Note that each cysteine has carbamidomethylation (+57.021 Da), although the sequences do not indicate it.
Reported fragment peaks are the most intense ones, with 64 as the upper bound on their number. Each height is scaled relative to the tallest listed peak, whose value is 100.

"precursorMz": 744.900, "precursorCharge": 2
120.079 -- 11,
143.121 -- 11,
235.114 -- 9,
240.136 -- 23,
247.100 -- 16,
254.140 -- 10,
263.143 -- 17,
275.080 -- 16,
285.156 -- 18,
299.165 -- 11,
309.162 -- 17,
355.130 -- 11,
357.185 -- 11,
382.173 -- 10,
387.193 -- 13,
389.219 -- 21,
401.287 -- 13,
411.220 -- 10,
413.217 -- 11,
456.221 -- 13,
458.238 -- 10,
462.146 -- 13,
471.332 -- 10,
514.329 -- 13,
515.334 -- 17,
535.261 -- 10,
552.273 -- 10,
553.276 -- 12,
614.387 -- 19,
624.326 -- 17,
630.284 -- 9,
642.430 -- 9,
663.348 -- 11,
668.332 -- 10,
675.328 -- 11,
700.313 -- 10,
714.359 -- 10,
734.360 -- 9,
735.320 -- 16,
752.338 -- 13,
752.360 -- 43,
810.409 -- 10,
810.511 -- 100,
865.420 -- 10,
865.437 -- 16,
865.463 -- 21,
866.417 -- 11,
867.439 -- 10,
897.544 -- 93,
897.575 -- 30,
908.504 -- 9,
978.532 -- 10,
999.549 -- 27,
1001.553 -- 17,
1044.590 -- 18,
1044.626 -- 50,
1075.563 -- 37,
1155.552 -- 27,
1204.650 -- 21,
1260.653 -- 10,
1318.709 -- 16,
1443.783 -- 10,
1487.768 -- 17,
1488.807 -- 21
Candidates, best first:
  GINCFSPVVNLLR 99%
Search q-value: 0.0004 | From protein: Fn3_like domain-containing protein (TASK_LOCUS4124, A0A0R3W2P8) | Location: 135-147 | Neutral mass: 1487.785 Da
Marked peaks:
mz,ion
401.29,y3
515.33,y4
614.39,y5
810.51,y7
897.54,y8
1044.63,y9
1204.65,y10
1318.71,y11
285.16,b3
1488.81,parent
120.08,imm F

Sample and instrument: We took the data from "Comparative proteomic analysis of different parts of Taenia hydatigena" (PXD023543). This sample is of Taenia hydatigena origin. The study compares the proteomes of two parts of the larval cyst (Cysticercus tenuicollis) of the canine tapeworm Taenia hydatigena: the scolex (CS) and the cyst without the scolex (CWS). The cysts were collected from the mesentery of slaughtered sheep and profiled by label-free LC-MS/MS, with selected proteins validated by Western blotting. Proteins were digested with trypsin. What were the spectra measured on? TripleTOF 5600.